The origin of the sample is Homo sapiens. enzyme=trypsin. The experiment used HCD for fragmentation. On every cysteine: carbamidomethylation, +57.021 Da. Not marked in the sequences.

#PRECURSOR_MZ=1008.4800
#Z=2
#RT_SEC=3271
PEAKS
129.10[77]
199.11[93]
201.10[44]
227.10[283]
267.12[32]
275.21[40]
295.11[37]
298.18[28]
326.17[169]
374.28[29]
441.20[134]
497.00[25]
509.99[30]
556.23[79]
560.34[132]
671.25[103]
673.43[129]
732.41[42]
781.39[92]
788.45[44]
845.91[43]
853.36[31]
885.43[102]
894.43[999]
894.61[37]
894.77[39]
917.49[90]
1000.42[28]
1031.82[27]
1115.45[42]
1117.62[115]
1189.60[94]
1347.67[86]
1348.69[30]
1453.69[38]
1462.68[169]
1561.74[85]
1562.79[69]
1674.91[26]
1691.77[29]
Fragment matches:
y1-H2O	129.10
internal-PE-CO	199.11
a1	201.10
internal-PE	227.10
y2	275.21
internal-PEV	326.17
y3	374.28
internal-PEVD	441.20
internal-PEVDD	556.23
y5	560.34
internal-PEVDDD	671.25
y6	673.43
y14²⁺	781.39
y7	788.45
y15²⁺	845.91
y16-H2O²⁺	885.43
y16²⁺	894.43
y8	917.49
y10	1117.62
y12	1347.67
y13	1462.68
y14	1561.74
ID: (ac)-WPEVDDDSIEDLGEVKK
Confidence: near certain
Chemical formula: C88H134N20O34
Theoretical neutral mass: 2014.9371 Da
Error: +4.1 ppm
From protein: Density-regulated protein (DENR, O43583)
Residues: 182-198
Organism: Homo sapiens
Measured neutral mass: 2014.945 Da